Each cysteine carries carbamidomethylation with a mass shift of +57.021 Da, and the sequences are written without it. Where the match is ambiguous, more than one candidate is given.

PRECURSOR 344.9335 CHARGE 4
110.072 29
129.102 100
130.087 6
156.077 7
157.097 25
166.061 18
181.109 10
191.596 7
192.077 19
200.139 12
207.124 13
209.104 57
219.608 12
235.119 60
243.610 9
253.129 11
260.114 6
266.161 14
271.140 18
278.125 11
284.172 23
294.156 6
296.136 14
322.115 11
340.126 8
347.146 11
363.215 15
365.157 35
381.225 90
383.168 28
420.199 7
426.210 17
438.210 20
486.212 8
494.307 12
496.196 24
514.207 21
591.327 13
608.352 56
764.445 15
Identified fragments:
284.172 → y(2) +HK
381.225 → y(3) +P
494.307 → y(4) +L
608.352 → y(5) +N
764.445 → y(7) +GV
209.104 → b(2) +AH
296.136 → b(3) +S
383.168 → b(4) +S
514.207 → b(5) +M
129.102 → y(1)-18
130.087 → y(1)-17
266.161 → y(2)-18
363.215 → y(3)-18
591.327 → y(5)-17
278.125 → b(3)-18
365.157 → b(4)-18
496.196 → b(5)-18
181.109 → a(2)
486.212 → a(5)
157.097 → VG internal
207.124 → PH-28 internal
235.119 → PH internal
271.140 → GVN internal
110.072 → imm(H)
Rank 1: AHSSMVGVNLPHK
Confidence: 99%
Calculated monoisotopic mass: 1375.7031 Da
Mass error: +1.3 ppm
Intensity explained: 79%
Bond coverage: 9 of 12
Protein: Phosphoglycerate kinase 2 (PGK2, P07205)
Observed mass: 1375.705 Da

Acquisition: Source organism: Homo sapiens. Digestion of the proteins employed trypsin. Fragment ions were generated by HCD.